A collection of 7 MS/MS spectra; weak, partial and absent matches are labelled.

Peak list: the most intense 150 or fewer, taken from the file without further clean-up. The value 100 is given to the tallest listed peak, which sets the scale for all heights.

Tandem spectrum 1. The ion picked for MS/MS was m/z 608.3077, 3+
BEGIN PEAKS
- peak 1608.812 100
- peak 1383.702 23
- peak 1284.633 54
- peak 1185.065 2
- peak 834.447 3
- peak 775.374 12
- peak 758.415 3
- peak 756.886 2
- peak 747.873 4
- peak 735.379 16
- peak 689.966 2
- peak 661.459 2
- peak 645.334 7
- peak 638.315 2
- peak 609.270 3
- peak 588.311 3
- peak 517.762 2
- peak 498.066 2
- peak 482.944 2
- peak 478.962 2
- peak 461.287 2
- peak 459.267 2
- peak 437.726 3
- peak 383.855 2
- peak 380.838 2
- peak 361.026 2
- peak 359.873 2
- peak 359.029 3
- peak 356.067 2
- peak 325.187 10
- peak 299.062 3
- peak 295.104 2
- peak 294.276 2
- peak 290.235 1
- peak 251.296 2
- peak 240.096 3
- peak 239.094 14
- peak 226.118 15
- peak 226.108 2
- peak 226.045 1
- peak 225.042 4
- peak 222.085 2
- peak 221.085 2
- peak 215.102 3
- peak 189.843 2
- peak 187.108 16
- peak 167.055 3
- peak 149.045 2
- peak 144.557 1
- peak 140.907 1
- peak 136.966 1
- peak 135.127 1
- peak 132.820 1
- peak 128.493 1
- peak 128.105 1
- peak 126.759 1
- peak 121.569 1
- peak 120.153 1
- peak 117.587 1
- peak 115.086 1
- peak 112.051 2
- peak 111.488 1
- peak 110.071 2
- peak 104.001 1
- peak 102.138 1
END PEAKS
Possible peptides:
1) DVPQVPTDHVFEVNAR (prob. 90%)
PTMs: none
Bonds covered: 7 of 15
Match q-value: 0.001
Ions assigned:
- 459.267: y4
- 588.311: y5
- 735.379: y6
- 834.447: y7
- 1284.633: y11
- 1383.702: y12
- 1608.812: y14
- 215.102: b2
- 747.873: y13-NH3^2+
- 187.108: a2
- 226.118: int(PQ)
- 325.187: int(VPQ)
- 638.315: int(PQVPTD)
- 110.071: imm H

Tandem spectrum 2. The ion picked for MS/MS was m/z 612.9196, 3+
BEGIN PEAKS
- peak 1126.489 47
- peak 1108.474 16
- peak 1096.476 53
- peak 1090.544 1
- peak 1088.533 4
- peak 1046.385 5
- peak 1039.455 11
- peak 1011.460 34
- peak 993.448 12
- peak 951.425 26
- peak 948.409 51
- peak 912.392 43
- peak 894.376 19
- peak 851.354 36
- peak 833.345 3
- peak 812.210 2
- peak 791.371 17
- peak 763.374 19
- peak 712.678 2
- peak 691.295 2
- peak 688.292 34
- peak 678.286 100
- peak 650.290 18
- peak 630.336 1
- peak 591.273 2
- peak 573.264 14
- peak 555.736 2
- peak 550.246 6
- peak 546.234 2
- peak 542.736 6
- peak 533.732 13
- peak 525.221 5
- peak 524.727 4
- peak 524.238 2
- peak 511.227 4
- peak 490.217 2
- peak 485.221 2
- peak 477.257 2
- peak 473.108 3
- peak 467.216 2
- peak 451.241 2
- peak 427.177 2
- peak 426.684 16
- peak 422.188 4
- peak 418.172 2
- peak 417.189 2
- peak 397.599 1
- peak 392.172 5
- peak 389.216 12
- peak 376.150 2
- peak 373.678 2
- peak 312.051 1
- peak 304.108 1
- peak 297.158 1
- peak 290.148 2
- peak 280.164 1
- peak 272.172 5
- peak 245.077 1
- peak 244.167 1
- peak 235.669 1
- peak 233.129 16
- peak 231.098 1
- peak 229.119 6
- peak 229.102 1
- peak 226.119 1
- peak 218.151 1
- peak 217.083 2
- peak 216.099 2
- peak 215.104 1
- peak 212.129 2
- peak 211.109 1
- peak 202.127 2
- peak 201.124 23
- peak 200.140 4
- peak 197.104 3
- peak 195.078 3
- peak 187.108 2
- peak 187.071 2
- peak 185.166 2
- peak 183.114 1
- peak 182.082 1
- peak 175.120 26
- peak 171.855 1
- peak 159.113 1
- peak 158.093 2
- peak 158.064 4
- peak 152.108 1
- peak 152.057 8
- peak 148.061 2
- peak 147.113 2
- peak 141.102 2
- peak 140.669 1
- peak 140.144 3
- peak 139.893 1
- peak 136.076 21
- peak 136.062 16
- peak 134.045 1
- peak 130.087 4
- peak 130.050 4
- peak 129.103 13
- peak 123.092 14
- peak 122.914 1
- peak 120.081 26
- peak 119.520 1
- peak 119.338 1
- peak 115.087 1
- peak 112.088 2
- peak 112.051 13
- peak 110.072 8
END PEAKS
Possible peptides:
1) GRYGDEIPYDS[Phospho]DVDR (prob. 99%)
PTMs: phosphorylation on S11
Bonds covered: 5 of 14
Ions assigned:
- 175.120: y1
- 290.148: y2
- 389.216: y3
- 1046.385: y8
- 678.286: b6
- 791.371: b7
- 158.093: y1-NH3
- 573.264: y5-H3PO4
- 688.292: y6-H3PO4
- 851.354: y7-H3PO4
- 948.409: y8-H3PO4
- 197.104: b2-NH3
- 417.189: b4-NH3
- 650.290: a6
- 763.374: a7
- 376.150: int(PYD)
- 112.088: imm R-NH3
- 136.076: imm Y

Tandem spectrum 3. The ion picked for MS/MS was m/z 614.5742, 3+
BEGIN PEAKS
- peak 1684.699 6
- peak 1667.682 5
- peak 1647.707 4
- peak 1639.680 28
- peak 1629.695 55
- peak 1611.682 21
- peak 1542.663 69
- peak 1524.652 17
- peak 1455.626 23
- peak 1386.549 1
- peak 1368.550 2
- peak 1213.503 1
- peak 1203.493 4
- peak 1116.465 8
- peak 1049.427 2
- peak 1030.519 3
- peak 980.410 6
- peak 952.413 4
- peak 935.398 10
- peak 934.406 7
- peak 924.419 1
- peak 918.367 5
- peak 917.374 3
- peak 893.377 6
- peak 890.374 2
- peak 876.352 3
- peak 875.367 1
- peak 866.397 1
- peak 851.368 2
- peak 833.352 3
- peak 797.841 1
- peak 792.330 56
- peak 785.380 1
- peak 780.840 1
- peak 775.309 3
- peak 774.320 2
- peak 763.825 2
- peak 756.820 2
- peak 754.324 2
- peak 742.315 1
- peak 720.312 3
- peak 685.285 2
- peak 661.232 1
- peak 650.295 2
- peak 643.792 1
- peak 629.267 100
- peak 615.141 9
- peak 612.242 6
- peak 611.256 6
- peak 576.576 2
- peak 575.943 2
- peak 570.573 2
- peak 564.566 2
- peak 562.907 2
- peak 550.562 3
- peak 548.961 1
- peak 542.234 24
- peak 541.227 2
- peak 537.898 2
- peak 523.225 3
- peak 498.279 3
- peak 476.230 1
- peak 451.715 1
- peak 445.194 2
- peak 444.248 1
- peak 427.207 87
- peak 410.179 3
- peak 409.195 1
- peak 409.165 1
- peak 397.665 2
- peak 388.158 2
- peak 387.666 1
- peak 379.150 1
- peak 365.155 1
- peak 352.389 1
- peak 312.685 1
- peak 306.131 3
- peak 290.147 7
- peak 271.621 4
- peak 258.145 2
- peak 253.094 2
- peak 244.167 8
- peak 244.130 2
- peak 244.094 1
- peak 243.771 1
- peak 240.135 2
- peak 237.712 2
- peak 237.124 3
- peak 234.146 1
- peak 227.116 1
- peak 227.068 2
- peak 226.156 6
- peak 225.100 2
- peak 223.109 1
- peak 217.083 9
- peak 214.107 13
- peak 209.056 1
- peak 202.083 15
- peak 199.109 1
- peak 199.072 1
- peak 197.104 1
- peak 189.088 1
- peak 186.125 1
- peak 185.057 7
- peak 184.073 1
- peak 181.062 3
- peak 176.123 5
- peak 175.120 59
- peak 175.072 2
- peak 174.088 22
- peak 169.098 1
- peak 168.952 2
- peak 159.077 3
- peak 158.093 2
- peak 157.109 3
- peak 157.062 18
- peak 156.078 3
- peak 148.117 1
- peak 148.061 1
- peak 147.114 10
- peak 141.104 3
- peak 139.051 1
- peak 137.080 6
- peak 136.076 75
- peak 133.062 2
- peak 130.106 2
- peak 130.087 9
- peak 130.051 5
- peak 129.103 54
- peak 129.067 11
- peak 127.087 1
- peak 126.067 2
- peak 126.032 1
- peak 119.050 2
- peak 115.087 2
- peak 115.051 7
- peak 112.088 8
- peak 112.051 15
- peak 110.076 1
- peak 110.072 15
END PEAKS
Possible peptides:
1) NSSSRYS[Phospho]STYSDHDR (prob. 85%)
PTMs: phosphorylation on S7
Bonds covered: 9 of 14
Ions assigned:
- 175.120: y1
- 290.147: y2
- 427.207: y3
- 214.107: y3^2+
- 542.234: y4
- 271.621: y4^2+
- 629.267: y5
- 792.330: y6
- 893.377: y7
- 980.410: y8
- 202.083: b2
- 157.109: y1-H2O
- 158.093: y1-NH3
- 409.195: y3-H2O
- 410.179: y3-NH3
- 611.256: y5-H2O
- 612.242: y5-NH3
- 306.131: y5-H2O^2+
- 774.320: y6-H2O
- 775.309: y6-NH3
- 387.666: y6-H2O^2+
- 388.158: y6-NH3^2+
- 875.367: y7-H2O
- 876.352: y7-NH3
- 1049.427: y9-H3PO4
- 1455.626: y12-H3PO4
- 1542.663: y13-H3PO4
- 1629.695: y14-H3PO4
- 184.073: b2-H2O
- 185.057: b2-NH3
- 851.368: b8-H3PO4
- 952.413: b9-H3PO4
- 174.088: a2
- 157.062: int(SS-H2O)
- 175.072: int(SS)
- 189.088: int(ST)
- 225.100: int(DH-CO)
- 253.094: int(DH)
- 110.072: imm H
- 112.088: imm R-NH3
- 136.076: imm Y
- 137.080: imm Y iso1
- 176.123: y1 iso1

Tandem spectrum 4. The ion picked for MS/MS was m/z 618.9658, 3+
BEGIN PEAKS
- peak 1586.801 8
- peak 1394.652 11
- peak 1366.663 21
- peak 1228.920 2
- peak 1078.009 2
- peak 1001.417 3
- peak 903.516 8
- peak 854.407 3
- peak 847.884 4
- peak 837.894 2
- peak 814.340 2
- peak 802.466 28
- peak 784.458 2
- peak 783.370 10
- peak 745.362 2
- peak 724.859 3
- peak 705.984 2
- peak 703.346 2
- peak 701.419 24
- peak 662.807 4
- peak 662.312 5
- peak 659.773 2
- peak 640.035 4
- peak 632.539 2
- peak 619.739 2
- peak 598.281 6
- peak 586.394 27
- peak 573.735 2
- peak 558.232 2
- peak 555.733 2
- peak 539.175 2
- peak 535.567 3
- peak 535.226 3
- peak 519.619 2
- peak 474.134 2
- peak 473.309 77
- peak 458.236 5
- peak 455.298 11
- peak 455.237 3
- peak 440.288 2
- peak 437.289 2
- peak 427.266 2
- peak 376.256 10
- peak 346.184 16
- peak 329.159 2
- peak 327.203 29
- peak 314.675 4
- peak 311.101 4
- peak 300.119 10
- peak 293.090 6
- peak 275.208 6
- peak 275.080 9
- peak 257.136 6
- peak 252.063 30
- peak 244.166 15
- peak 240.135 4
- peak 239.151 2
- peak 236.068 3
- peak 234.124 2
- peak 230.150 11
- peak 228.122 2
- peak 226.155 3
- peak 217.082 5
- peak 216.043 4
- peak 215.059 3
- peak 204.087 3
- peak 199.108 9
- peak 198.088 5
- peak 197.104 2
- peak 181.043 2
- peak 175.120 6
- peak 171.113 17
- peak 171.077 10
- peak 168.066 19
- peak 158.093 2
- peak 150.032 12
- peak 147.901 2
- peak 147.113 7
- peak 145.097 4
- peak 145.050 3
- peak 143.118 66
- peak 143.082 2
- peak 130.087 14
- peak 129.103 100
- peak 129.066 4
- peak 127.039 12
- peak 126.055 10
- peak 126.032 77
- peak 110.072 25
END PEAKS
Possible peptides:
1) AVKQDS[Phospho]QDTTDLPTKK (prob. 98%)
PTMs: phosphorylation on S6
Bonds covered: 10 of 15
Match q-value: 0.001
Ions assigned:
- 147.113: y1
- 275.208: y2
- 376.256: y3
- 473.309: y4
- 586.394: y5
- 701.419: y6
- 802.466: y7
- 903.516: y8
- 171.113: b2
- 427.266: b4
- 129.103: y1-H2O
- 130.087: y1-NH3
- 455.298: y4-H2O
- 784.458: y7-H2O
- 1586.801: y14-H3PO4
- 854.407: b8-H3PO4
- 143.118: a2
- 327.203: int(PTK)
- 440.288: int(LPTK)

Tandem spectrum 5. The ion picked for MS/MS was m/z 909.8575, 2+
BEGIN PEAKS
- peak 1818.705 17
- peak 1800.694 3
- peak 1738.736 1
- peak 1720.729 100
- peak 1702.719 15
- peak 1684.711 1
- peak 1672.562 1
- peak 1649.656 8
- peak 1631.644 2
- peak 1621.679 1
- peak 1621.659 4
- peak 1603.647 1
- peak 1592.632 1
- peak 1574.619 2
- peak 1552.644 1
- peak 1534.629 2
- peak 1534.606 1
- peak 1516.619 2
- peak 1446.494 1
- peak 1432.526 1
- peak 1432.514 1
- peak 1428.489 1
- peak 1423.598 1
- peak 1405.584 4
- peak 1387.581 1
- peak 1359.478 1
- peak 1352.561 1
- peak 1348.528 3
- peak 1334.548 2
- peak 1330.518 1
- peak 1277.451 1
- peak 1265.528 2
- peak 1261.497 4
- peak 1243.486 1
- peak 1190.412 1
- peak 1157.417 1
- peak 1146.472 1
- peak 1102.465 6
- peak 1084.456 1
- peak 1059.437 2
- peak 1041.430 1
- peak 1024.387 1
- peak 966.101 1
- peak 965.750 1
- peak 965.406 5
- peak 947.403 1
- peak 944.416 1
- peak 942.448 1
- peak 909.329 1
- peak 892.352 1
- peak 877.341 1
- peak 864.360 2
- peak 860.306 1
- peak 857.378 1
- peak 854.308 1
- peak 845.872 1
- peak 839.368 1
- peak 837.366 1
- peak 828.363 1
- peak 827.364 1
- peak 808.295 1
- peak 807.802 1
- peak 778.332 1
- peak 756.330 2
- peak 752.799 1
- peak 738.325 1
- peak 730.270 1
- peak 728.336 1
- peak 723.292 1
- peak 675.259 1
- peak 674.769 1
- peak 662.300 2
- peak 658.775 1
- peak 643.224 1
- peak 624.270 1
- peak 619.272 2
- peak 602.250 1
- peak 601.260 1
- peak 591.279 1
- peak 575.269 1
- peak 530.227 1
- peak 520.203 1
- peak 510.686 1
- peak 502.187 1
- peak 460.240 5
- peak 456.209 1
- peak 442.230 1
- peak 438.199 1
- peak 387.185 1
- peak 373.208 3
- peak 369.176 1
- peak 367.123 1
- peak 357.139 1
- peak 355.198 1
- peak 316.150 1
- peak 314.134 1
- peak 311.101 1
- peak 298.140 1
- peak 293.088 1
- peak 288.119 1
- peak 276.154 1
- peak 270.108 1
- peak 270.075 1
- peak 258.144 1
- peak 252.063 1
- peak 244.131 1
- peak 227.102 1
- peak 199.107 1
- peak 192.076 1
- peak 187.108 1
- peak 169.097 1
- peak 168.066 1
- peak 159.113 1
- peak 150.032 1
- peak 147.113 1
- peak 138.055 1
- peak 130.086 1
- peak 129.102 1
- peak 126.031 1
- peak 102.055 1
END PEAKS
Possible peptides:
1) VS[Phospho]EASYHTSDSDSPEK (prob. 90%)
2) VSEAS[Phospho]YHTSDSDSPEK (prob. 10%)
PTMs: phosphorylation on S2
Bonds covered: 13 of 15
Ions assigned under the best match:
- 147.113: y1
- 276.154: y2
- 373.208: y3
- 460.240: y4
- 575.269: y5
- 662.300: y6
- 864.360: y8
- 965.406: y9
- 1102.465: y10
- 1265.528: y11
- 1352.561: y12
- 1423.598: y13
- 1552.644: y14
- 854.308: b7
- 1157.417: b10
- 1359.478: b12
- 1446.494: b13
- 129.102: y1-H2O
- 130.086: y1-NH3
- 258.144: y2-H2O
- 355.198: y3-H2O
- 442.230: y4-H2O
- 947.403: y9-H2O
- 1084.456: y10-H2O
- 1334.548: y12-H2O
- 1405.584: y13-H2O
- 1534.629: y14-H2O
- 1621.659: y15-H3PO4
- 169.097: b2-H3PO4
- 298.140: b3-H3PO4
- 369.176: b4-H3PO4
- 456.209: b5-H3PO4
- 619.272: b6-H3PO4
- 756.330: b7-H3PO4
- 857.378: b8-H3PO4
- 944.416: b9-H3PO4
- 1024.387: b9-H2O
- 1059.437: b10-H3PO4
- 530.227: b10-H3PO4^2+
- 1146.472: b11-H3PO4
- 1261.497: b12-H3PO4
- 1348.528: b13-H3PO4
- 1428.489: b13-H2O
- 674.769: b13-H3PO4^2+
- 723.292: b14-H3PO4^2+
- 1574.619: b15-H3PO4
- 1818.705: precursor
- 270.108: int(EAS-H2O)
- 288.119: int(EAS)
- 314.134: int(SPE)
- 102.055: imm E

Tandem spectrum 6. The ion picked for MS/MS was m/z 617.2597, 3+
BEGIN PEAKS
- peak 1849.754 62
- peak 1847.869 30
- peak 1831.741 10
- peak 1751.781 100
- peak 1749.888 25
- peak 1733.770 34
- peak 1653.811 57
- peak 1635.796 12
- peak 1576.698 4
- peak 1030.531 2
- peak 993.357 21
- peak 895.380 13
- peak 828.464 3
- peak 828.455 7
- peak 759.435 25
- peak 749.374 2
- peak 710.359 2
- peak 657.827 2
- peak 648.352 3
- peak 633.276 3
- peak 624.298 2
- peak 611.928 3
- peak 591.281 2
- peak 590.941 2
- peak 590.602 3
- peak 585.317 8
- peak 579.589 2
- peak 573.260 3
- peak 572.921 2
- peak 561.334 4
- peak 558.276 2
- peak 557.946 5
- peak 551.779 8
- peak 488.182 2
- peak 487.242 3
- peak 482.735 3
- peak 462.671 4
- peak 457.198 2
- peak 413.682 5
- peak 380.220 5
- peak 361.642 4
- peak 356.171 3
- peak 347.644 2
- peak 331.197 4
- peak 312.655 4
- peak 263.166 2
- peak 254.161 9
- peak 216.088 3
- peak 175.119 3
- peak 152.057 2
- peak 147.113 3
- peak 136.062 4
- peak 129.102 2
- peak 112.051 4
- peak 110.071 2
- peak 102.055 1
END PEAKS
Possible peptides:
1) RNS[Phospho]FHSDS[Phospho]PTSSLVR (prob. 99%)
PTMs: phosphorylation on S3 and phosphorylation on S8
Bonds covered: 6 of 14
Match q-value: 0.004
Ions assigned:
- 175.119: y1
- 561.334: y5
- 759.435: y7
- 380.220: y7^2+
- 633.276: y11^2+
- 361.642: b5^2+
- 462.671: b7^2+
- 828.455: y8-H3PO4
- 657.827: y12-H3PO4^2+
- 487.242: b4-H3PO4
- 624.298: b5-H3PO4
- 312.655: b5-H3PO4^2+
- 356.171: b6-H3PO4^2+
- 413.682: b7-H3PO4^2+
- 993.357: b8-H3PO4
- 1849.754: precursor
- 110.071: imm H

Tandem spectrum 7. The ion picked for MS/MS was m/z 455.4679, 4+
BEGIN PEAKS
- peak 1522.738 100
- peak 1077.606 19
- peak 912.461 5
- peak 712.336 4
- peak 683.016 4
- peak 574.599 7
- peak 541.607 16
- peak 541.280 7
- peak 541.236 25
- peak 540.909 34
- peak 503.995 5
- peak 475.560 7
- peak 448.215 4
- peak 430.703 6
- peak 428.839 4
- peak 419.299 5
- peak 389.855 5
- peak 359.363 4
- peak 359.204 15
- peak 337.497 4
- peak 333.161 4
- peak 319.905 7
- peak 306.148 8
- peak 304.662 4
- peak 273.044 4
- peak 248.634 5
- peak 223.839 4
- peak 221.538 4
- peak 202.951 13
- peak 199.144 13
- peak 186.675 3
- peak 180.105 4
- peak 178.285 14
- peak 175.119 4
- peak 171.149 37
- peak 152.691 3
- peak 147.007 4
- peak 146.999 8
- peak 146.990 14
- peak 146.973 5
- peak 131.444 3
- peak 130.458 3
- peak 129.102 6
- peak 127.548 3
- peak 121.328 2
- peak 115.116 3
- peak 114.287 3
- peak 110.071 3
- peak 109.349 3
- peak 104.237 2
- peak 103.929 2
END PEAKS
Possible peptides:
1) VVVTRKS[Phospho]QDDDHPSR (prob. 65%)
2) VVVT[Phospho]RKSQDDDHPSR (prob. 25%)
Ions assigned under the best match:
- 175.119: y1
- 359.204: y3
- 180.105: y3^2+
- 248.634: y4^2+
- 306.148: y5^2+
- 540.909: y13^3+
- 430.703: y14^4+
- 199.144: b2
- 712.336: y12-H3PO4^2+
- 1522.738: y13-H3PO4
- 171.149: a2
- 110.071: imm H
- 541.236: y13^3+ iso1

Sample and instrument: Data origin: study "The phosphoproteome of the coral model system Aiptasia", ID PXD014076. Source species: Exaiptasia diaphana. Phosphoproteomics of the sea anemone Aiptasia comparing aposymbiotic (symbiont-free) and symbiotic anemones. Recorded for this sample: material: whole anemones; extract: TiO2 phosphopeptide enrichment after high pH fractionation. Cleavage enzyme: trypsin. Multiply charged fragments may be listed at their singly charged m/z, since the data were charge-deconvoluted.